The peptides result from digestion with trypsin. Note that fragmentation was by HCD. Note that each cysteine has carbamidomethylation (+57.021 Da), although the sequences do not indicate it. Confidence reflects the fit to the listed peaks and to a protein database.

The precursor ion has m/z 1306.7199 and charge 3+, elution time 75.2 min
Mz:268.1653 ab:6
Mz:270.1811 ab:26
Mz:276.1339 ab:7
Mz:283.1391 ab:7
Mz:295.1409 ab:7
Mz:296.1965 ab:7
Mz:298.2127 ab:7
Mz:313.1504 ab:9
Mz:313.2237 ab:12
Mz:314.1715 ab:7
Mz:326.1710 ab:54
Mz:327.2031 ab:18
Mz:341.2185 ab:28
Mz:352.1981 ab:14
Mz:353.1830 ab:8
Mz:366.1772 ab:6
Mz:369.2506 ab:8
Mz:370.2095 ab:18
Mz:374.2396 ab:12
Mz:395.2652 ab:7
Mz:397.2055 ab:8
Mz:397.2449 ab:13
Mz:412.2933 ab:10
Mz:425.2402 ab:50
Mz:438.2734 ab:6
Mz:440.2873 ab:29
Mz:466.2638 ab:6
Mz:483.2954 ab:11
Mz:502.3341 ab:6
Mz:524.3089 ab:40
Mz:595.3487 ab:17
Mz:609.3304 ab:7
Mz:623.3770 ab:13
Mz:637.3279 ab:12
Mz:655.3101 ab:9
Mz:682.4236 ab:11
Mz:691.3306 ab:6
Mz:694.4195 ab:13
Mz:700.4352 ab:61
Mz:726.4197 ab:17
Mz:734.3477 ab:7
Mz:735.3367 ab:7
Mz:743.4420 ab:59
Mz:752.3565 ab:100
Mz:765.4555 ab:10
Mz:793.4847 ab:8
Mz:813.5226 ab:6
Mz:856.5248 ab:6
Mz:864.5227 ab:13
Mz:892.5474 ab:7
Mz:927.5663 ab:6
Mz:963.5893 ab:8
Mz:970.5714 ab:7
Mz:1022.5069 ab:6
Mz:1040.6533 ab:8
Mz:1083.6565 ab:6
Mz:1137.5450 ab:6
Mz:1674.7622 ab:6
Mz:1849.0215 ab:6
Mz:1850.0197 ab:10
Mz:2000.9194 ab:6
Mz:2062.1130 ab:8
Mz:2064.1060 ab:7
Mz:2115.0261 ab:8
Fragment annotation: none made
Candidate sequences: no reliable match
Measured neutral mass: 3917.138 Da